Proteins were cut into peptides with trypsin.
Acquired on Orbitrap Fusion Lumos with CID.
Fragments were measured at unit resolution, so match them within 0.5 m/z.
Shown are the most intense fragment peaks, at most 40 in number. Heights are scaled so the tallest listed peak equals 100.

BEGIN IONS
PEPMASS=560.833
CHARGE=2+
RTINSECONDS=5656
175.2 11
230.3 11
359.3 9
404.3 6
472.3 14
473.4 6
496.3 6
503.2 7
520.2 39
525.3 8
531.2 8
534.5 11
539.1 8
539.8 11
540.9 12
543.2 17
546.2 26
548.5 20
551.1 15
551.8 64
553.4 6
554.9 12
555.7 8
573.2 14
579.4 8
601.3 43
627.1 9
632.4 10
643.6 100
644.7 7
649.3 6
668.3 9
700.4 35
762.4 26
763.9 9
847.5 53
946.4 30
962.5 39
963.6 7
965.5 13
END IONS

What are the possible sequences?
#1 [+229.1629]-ELEVFVR: near certain, 99%

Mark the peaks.
mz,ion
175.2,y1
359.3,b1
404.3,y3-NH3
472.3,b2
503.2,y4-NH3
520.2,y4
551.8,p-H2O^2
573.2,a3
601.3,b3
632.4,y5-NH3
649.3,y5
700.4,b4
762.4,y6
847.5,b5
946.4,b6

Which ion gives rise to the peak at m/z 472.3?
mz=472.3; ion=b2; description=the first 2 residues (EL), charge 1+

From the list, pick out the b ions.
b1, b2, b3, b4, b5 and b6.